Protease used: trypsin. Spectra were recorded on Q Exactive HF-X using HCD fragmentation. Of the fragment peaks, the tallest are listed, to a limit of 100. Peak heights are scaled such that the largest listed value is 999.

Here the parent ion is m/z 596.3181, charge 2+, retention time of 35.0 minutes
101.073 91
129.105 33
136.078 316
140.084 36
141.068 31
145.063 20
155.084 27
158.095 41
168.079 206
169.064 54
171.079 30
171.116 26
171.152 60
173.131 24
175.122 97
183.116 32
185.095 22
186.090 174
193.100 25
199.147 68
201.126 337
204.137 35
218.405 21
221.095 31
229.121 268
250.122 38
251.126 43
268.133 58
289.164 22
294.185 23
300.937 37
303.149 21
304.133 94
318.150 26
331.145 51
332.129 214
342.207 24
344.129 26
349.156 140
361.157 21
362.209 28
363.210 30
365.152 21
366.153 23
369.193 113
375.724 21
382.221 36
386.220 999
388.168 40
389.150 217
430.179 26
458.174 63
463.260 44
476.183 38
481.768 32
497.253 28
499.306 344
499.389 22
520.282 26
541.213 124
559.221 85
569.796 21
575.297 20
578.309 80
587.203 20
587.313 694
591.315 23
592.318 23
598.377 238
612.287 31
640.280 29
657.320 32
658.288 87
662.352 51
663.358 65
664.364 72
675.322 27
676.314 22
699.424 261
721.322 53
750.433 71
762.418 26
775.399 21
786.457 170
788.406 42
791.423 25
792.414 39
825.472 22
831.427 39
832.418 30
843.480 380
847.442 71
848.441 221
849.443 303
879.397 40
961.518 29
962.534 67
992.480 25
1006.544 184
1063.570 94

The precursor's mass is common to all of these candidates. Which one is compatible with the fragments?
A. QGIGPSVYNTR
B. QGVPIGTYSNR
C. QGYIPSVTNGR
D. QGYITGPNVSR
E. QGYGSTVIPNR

Option E: QGYGSTVIPNR. In terms of matched b and y ions, the counts are 4 for A, 5 for B, 6 for C, 6 for D and 12 for E.

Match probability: 0.99
Peak assignments:
- 101.073: a1
- 136.078: imm. Y
- 145.063: int. GS
- 158.095: a2
- 168.079: b2-H2O
- 169.064: b2-NH3
- 173.131: int. TV-CO
- 175.122: y1
- 183.116: int. TV-H2O
- 186.090: b2
- 193.100: int. GY-CO
- 201.126: int. TV
- 221.095: int. GY
- 289.164: y2
- 331.145: b3-H2O
- 332.129: b3-NH3
- 349.156: b3
- 365.152: int. GYGS
- 369.193: y3-NH3
- 386.220: y3
- 388.168: b4-H2O
- 389.150: b4-NH3
- 476.183: b5-NH3
- 499.306: y4
- 587.313: precursor-H2O++
- 598.377: y5
- 675.322: b7-H2O
- 699.424: y6
- 786.457: y7
- 788.406: b8-H2O
- 825.472: y8-H2O
- 843.480: y8
- 1006.544: y9
- 1063.570: y10
Apparently also in the isolation window: DLIGQAQTGTGK, charge 2, m/z 594.82; its peaks: y2 204.137, b2 229.121, b3 342.207, y4 362.209, y5 463.260, y6 591.315, y7 662.352, y9 847.442